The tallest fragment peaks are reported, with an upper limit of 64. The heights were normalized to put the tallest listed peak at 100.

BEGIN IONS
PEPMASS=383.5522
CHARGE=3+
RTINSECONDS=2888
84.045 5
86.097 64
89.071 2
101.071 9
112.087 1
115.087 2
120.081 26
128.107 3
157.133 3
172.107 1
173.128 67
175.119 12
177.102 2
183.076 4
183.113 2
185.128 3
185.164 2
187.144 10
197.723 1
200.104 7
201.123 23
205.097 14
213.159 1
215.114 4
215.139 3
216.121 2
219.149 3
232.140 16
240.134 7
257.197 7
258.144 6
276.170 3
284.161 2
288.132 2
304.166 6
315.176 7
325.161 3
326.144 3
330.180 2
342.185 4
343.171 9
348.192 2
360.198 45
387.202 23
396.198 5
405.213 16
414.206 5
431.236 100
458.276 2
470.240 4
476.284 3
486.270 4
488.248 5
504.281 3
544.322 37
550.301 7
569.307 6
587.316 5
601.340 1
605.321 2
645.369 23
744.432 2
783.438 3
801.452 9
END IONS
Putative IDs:
1) TVFGVTLAQGR: 0.99
PTMs: none
Calculated mass: 1147.6350 Da
Backbone bonds with an ion: 9 of 10
Assignments: 175.12 is y1, 232.14 is y2, 360.20 is y3, 431.24 is y4, 216.12 is y4++, 544.32 is y5, 645.37 is y6, 744.43 is y7, 801.45 is y8, 201.12 is b2, 348.19 is b3, 405.21 is b4, 504.28 is b5, 215.11 is y2-NH3, 342.19 is y3-H2O, 343.17 is y3-NH3, 414.21 is y4-NH3, 183.11 is b2-H2O, 330.18 is b3-H2O, 387.20 is b4-H2O, 486.27 is b5-H2O, 587.32 is b6-H2O, 173.13 is a2, 476.28 is a5, 157.13 is internal-LA-CO, 172.11 is internal-AQ-CO, 177.10 is internal-FG-CO, 185.13 is internal-LA, 187.14 is internal-TL-CO, 200.10 is internal-AQ, 205.10 is internal-FG, 215.14 is internal-TL, 240.13 is internal-GVT-H2O, 258.14 is internal-GVT, 304.17 is internal-VFG, 84.05 is imm(Q-NH3), 86.10 is imm(L/I), 101.07 is imm(Q), 112.09 is imm(R-NH3), 120.08 is imm(F)

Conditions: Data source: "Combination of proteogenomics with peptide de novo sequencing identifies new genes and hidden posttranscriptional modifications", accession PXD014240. Sample species: Sordaria macrospora. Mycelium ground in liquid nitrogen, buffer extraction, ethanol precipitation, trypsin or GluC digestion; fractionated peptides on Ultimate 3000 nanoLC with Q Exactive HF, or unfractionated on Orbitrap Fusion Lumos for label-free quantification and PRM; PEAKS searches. Protein digestion was performed with trypsin.